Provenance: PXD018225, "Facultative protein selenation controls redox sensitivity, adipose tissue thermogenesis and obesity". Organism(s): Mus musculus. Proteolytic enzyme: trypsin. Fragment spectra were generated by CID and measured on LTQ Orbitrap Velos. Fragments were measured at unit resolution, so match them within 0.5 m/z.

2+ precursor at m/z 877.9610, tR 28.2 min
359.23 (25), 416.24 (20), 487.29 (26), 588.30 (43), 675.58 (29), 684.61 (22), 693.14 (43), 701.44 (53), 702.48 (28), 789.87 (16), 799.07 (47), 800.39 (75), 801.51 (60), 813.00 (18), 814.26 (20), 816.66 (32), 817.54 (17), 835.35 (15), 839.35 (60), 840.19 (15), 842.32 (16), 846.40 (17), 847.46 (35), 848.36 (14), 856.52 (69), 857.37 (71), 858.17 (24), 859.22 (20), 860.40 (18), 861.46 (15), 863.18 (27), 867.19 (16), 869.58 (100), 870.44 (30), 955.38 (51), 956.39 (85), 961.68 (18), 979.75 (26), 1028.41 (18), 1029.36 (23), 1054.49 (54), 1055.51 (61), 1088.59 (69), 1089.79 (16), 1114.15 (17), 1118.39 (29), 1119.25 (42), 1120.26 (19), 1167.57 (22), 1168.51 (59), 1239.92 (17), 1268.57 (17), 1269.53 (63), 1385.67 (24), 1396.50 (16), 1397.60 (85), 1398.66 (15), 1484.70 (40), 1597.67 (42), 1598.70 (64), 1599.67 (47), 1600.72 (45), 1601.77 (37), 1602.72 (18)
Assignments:
* 359.23 = b1
* 416.24 = b2
* 487.29 = b3
* 588.30 = b4
* 701.44 = b5
* 702.48 = b5 13C
* 800.39 = b6
* 955.38 = y8
* 1028.41 = b7
* 1054.49 = y9
* 1167.57 = y10
* 1268.57 = y11
Interpretation: (tmt)-EGATLVC(nem)GGNQVPR
Estimated probability: 99%
Precursor neutral mass: 1753.907 Da; Order taken from the database: G8-R14